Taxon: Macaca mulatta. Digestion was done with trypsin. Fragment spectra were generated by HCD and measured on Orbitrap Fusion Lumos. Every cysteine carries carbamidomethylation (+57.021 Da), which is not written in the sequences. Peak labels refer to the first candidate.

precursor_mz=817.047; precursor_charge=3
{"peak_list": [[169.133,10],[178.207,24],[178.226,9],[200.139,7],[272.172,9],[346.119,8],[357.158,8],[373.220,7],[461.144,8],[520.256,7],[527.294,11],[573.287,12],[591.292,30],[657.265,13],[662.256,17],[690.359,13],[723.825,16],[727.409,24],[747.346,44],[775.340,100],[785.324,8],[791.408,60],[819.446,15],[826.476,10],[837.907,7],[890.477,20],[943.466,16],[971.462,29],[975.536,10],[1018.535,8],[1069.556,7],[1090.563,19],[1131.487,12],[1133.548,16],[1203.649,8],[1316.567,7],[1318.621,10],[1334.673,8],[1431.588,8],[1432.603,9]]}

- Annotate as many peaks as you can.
  272.17 y2 | 346.12 int CGQ | 357.16 int PVC | 373.22 y3 | 461.14 int CGQD | 520.26 y4 | 527.29 y5-CH4SO | 591.29 y5 | 657.27 int PVCGQD | 662.26 b5 | 690.36 y6 | 727.41 y7-CH4SO | 747.35 a6 | 775.34 b6 | 791.41 y7 | 826.48 y8-CH4SO | 837.91 y15(2+) | 890.48 y8 | 943.47 a8 | 971.46 b8 | 1018.54 y9 | 1069.56 y10-CH4SO | 1131.49 b9 | 1316.57 b11 | 1431.59 b12 | 1432.60 b12 M+1

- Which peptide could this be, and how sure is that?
  * REECSIPVCGQDQVTVAM[Oxidation]TPR (confidence 99%)

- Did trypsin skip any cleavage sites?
  1, on the C-terminal side of R1.